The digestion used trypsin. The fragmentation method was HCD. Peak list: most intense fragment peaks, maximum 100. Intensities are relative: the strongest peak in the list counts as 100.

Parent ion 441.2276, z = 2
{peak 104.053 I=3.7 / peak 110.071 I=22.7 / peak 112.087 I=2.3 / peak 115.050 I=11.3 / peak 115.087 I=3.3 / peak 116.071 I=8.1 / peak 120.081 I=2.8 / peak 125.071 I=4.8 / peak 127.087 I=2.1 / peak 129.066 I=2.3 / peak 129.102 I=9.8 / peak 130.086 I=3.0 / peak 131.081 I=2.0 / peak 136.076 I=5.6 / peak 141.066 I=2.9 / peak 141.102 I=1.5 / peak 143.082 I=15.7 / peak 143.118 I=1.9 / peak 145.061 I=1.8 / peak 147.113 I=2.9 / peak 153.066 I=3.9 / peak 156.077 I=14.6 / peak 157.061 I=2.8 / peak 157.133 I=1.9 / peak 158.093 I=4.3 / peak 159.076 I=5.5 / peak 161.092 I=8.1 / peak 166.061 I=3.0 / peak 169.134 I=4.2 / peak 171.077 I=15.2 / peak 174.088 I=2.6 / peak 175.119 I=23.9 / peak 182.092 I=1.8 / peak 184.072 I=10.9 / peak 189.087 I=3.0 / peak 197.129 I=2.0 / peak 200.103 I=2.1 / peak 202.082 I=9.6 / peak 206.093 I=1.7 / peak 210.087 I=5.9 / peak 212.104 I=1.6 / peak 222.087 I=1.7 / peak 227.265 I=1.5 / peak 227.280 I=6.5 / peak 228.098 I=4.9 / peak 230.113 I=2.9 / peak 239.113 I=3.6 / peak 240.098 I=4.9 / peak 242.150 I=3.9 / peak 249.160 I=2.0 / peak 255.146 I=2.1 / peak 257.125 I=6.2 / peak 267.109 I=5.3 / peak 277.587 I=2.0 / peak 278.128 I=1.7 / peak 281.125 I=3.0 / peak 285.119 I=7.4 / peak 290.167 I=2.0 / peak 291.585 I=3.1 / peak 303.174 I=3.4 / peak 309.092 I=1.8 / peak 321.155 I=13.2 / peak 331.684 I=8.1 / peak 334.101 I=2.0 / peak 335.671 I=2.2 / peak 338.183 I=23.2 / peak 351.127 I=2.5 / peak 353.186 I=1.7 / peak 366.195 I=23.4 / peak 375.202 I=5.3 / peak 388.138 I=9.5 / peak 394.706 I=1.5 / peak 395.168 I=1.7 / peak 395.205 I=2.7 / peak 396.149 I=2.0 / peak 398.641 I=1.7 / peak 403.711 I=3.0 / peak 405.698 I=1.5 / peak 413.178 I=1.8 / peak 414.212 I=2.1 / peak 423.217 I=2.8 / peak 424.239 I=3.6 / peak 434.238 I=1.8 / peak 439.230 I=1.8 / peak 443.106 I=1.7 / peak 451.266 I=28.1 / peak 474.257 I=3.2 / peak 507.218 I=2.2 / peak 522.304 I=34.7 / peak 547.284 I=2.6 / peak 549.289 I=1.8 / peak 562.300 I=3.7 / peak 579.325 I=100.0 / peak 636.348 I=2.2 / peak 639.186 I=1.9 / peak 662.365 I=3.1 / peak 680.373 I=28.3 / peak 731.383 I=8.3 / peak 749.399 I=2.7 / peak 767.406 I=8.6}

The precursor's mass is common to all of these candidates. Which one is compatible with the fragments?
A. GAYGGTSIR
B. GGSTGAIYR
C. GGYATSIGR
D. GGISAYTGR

Candidate B. Per candidate, the matched b and y ions number 3 for A, 10 for B, 3 for C and 3 for D.

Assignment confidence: confident
Ions assigned:
ion	m/z
imm. R-NH3	112.087
b2	115.050
internal GA	129.066
internal TG-CO	131.081
imm. Y	136.076
internal TG-H2O	141.066
internal GS	145.061
y1-NH3	158.093
internal TG	159.076
internal ST-CO	161.092
internal ST-H2O	171.077
a3	174.088
y1	175.119
b3-H2O	184.072
internal ST	189.087
b3	202.082
internal TGA-H2O	212.104
internal TGA	230.113
internal GAI	242.150
b4-H2O	285.119
y5++	290.167
y2-NH3	321.155
y6-H2O++	331.684
y2	338.183
y7-H2O++	375.202
y8-H2O++	403.711
b6-H2O	413.178
y3-NH3	434.238
y3	451.266
y4	522.304
y5-NH3	562.300
y5	579.325
y6-H2O	662.365
y6	680.373
y7-H2O	749.399
y7	767.406